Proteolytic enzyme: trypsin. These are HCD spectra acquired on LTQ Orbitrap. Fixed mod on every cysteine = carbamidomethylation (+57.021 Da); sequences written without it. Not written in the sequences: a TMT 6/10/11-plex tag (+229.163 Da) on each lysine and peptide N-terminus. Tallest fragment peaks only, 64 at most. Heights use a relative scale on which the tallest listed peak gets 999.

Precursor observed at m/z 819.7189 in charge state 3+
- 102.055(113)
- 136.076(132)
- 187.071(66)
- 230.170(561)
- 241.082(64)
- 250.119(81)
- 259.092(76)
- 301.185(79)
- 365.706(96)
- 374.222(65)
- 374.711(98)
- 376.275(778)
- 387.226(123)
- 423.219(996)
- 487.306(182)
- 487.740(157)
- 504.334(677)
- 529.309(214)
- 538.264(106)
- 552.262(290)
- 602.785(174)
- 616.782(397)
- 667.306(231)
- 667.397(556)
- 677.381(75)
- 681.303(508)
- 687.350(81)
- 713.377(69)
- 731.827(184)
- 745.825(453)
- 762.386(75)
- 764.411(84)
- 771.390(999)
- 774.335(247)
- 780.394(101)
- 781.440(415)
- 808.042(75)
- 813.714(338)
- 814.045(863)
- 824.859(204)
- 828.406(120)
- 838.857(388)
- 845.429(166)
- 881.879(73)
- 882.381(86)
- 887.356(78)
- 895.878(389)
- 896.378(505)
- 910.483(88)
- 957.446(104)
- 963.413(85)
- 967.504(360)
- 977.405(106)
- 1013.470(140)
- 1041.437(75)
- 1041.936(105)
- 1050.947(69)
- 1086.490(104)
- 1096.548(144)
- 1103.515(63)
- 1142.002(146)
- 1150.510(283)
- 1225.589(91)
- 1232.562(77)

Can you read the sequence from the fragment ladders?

From precursor m/z 819.7189 and charge 3+, the neutral mass comes to 2456.135 Da.

y ions in order from the C-terminus, measured from water plus a proton (19.018):
y1 376.275: +357.257 = K(+229.16)
y2 504.334: +128.059 = Q
y3 667.397: +163.063 = Y
y4 781.440: +114.043 = N
y5 910.483: +129.043 = E
y6 967.504: +57.021 = G
y7 1096.548: +129.044 = E
y8 1225.589: +129.041 = E
MH+ - last y ion: 1231.55 = a gap (residues unknown)

b series, read from the N-terminus, starting from a proton (1.007):
b? 845.429: +844.422 = a gap (residues unknown)
b? 1103.515: +258.086 = perhaps E + E
b? 1232.562: +129.047 = E

Result: <gap 844.422><gap 258.086>EEEGENYQK, incomplete where a mass is shown.

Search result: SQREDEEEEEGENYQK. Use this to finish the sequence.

[+229.1629]-SQRED weighs 844.424, for the gap of 844.422.
EE weighs 258.085, for the gap of 258.086.
Whole peptide: calculated 2456.135 Da, measured 2456.135.

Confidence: 0.99
Explained peaks: 102.06 -> imm(E) | 136.08 -> imm(Y) | 187.07 -> int. EG | 230.17 -> intact tag | 241.08 -> int. EE-H2O | 259.09 -> int. EE | 301.19 -> b3^2 | 365.71 -> b4^2 | 376.28 -> y1 | 423.22 -> b5^2 | 487.31 -> y2-NH3 | 487.74 -> b6^2 | 504.33 -> y2 | 552.26 -> b7^2 | 616.78 -> b8^2 | 667.40 -> y3 | 681.30 -> b9^2 | 713.38 -> b4-NH3 | 745.83 -> b10^2 | 764.41 -> y4-NH3 | 774.34 -> b11^2 | 781.44 -> y4 | 813.71 -> precursor-H2O^3 | 814.05 -> precursor-NH3^3 | 828.41 -> b5-NH3 | 838.86 -> b12^2 | 845.43 -> b5 | 895.88 -> b13^2 | 896.38 -> b13^2 iso1 | 910.48 -> y5 | 957.45 -> b6-NH3 | 967.50 -> y6 | 977.41 -> b14^2 | 1041.44 -> b15^2 | 1041.94 -> b15^2 iso1 | 1086.49 -> b7-NH3 | 1096.55 -> y7 | 1103.52 -> b7 | 1225.59 -> y8 | 1232.56 -> b8